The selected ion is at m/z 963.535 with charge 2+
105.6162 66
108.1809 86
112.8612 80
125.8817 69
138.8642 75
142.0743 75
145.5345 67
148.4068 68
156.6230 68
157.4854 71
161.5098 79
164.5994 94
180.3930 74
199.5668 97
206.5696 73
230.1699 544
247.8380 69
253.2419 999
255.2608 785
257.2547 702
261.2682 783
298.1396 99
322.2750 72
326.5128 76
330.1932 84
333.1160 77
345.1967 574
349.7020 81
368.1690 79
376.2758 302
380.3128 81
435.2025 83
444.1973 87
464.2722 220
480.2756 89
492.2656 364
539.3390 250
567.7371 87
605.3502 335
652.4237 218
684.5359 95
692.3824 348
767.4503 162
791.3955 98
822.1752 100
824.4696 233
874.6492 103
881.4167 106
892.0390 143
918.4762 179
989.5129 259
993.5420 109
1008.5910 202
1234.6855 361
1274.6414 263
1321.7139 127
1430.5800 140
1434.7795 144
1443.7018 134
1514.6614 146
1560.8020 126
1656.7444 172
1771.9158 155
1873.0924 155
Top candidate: [TMT6plex]-DFLSPEALGDLYK[TMT6plex]
How sure: 99%
Not ruled out: none
Elemental formula: C84[13C]8H142N16[15N]2O26 | Calculated monoisotopic mass: 1925.0552 Da | Cleavages seen: 11 of 12 | From protein: Enolase (MGAL_10B060766, A0A8B6C2P9) | Measured neutral mass: 1925.055 Da | Residues the ladder does not order: P5-E6
Fragment matches: y1 +K[TMT6plex] 376.2758 | y2 +Y 539.3390 | y3 +L 652.4237 | y4 +D 767.4503 | y5 +G 824.4696 | y7 +AL 1008.5910 | y9 +PE 1234.6855 | y10 +S 1321.7139 | b1 +[TMT6plex]-D 345.1967 | b2 +F 492.2656 | b3 +L 605.3502 | b4 +S 692.3824 | b6 +PE 918.4762 | b7 +A 989.5129 | b10 +LGD 1274.6414 | a2 464.2722 | int PEA 298.1396 | cleaved tag 230.1699

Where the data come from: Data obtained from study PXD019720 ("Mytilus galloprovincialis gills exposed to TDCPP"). Sample from Mytilus galloprovincialis. The enzyme used for digestion was trypsin. Data were collected on LTQ Orbitrap Elite.